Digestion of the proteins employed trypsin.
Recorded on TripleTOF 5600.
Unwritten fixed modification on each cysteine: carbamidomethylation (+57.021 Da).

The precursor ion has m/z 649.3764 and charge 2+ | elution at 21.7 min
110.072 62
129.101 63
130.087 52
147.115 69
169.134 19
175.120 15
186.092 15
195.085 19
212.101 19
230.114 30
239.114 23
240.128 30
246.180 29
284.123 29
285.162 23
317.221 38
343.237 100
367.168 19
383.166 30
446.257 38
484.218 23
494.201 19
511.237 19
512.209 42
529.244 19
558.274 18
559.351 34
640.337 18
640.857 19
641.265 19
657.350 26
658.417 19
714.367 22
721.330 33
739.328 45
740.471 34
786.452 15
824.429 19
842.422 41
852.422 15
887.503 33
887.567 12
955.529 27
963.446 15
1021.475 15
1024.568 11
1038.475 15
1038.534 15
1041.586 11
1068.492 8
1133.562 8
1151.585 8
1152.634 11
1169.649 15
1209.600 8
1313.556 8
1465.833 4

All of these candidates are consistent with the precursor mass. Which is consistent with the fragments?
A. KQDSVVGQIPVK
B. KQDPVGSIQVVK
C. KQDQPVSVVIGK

(A)
Counting the matched b and y ions gives 10 for A, 4 for B and 4 for C.

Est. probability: 99%
Ions assigned: y1-H2O 129.101, y1-NH3 130.087, y1 147.115, y2 246.180, y3 343.237, b6-NH3 640.337, precursor-NH3^2 640.857, b6 657.350, b7 714.367, y7 740.471, b8-H2O 824.429, b8 842.422, b9 955.529, y10-NH3 1024.568, y10 1041.586, y11-NH3 1152.634, y11 1169.649